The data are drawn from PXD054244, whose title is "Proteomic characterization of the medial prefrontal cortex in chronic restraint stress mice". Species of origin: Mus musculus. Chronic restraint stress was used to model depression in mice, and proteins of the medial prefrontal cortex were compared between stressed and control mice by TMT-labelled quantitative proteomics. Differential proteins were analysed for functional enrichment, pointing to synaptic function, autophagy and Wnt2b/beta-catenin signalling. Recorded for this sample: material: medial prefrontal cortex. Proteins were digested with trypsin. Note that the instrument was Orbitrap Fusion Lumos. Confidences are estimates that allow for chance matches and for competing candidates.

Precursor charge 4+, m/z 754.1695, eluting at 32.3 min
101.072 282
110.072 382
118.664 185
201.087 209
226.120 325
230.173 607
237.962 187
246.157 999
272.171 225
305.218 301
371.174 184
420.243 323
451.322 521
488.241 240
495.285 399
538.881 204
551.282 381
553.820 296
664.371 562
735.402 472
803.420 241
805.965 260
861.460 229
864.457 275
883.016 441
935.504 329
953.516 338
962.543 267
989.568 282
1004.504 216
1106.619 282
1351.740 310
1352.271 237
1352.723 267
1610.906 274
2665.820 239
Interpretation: (tmtpro)-DMIAEASQVPK(tmtpro)EPSK(tmtpro)EDAR
Assignment confidence: 90%
Modified residues: a TMTpro tag on the N-terminus, a TMTpro tag on K11 and a TMTpro tag on K15
Elemental formula: C111[13C]21H220N28[15N]6O42S
Monoisotopic mass: 3012.6372 Da
Precursor error: +3.9 ppm
Intensity explained: 44%
Backbone bonds with an ion: 9 of 18
Organism: Mus musculus
Precursor neutral mass: 3012.649 Da
Annotated peaks:
| m/z | ion |
|---|---|
| 101.072 | imm Q |
| 246.157 | y2+ |
| 305.218 | whole tag |
| 420.243 | b1+ |
| 551.282 | b2+ |
| 553.820 | y7++ |
| 664.371 | b3+ |
| 735.402 | b4+ |
| 864.457 | b5+ |
| 883.016 | y10++ |
| 935.504 | b6+ |
| 1004.504 | b7-H2O+ |
| 1106.619 | y7+ |